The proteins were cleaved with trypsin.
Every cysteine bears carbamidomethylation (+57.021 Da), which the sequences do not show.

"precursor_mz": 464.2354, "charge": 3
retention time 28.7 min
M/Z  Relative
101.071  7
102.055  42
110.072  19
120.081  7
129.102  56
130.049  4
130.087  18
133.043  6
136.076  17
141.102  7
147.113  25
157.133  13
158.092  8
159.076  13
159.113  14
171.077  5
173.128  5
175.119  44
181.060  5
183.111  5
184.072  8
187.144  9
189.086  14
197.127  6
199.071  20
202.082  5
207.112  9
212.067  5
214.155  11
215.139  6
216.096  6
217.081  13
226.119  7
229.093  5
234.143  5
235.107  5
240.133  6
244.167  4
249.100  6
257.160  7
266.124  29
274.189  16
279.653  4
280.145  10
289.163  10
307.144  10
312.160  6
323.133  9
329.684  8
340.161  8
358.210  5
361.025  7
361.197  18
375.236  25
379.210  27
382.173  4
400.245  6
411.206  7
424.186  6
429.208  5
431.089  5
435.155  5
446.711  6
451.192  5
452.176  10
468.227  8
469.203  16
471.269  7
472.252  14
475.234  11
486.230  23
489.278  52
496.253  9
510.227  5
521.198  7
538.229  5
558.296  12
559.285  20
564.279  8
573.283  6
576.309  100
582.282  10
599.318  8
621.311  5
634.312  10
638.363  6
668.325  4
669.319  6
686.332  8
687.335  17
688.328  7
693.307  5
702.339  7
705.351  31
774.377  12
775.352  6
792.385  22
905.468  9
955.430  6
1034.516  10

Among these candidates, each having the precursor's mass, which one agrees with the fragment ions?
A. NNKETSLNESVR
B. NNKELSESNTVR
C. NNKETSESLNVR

B fits best. Matched b and y ions by option: 6 for A, 12 for B and 6 for C.

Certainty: 0.99
Assigned peaks:
ion	m/z
y5	576.31
y4	489.28
y1	175.12
imm(E)	102.06
y6	705.35
y3	375.24
b4	486.23
y7	792.39
y5-NH3	559.29
int SE-H2O	199.07
y6-H2O	687.34
y2	274.19
b4-NH3	469.20
int SE-CO	189.09
y4-NH3	472.25
int SE	217.08
y5-H2O	558.30
y7-H2O	774.38
y5-NH3 2+	280.15
y9	1034.52
b5-NH3	582.28
y8	905.47
b5	599.32
b3-NH3	340.16
int SN-H2O	184.07
y1-NH3	158.09
b4-H2O	468.23
y6-NH3	688.33
y2-NH3	257.16
y4-H2O	471.27
y7-NH3	775.35
b6-NH3	669.32
int NT	216.10
int SN	202.08
b2	229.09
y3-NH3	358.21
b4-NH3 2+	235.11
b2-NH3	212.07
y5-H2O 2+	279.65